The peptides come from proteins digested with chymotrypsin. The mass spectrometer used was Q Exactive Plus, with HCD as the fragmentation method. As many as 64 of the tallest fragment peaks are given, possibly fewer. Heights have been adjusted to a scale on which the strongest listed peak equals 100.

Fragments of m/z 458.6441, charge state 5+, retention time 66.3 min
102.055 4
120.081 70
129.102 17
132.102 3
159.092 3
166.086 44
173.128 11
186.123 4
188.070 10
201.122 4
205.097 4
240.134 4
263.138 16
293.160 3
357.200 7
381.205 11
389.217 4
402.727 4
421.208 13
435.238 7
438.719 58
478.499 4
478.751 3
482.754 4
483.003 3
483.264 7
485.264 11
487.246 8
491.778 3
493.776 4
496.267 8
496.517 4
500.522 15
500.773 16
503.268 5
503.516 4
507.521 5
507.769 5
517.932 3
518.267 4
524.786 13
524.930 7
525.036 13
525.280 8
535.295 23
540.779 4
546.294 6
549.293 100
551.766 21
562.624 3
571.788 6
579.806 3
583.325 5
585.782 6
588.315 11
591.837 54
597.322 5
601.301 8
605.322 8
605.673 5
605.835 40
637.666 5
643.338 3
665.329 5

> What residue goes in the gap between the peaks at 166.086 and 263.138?
Gap: 97.052 | Match: proline (P) | Residue mass: 97.053

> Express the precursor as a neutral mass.
Take the m/z, subtract 1.00728, multiply what remains by 5, and you get 2288.184 Da.

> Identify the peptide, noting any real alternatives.
IGRRYDDPEVQKDIKNVPF [firm, 99%]

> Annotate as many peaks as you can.
102.055 is Imm-E, 120.081 is Imm-F, 166.086 is y1, 263.138 is y2, 381.205 is b6 2+, 438.719 is b7 2+, 487.246 is b8 2+, 524.930 is b13 3+, 551.766 is b9 2+, 562.624 is b14 3+, 601.301 is b10 2+, 605.322 is b15 3+, 643.338 is b16 3+, 665.329 is b11 2+

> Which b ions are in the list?
b6, b7, b8, b9, b10, b11, b13, b14, b15 and b16.

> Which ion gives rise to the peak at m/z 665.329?
The peak at m/z 665.329 is the ion b11 2+, which here means the first 11 residues (IGRRYDDPEVQ), charge 2+.

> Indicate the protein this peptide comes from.
Stress-70 protein, mitochondrial (HSPA9, P38646), residues 124 to 142.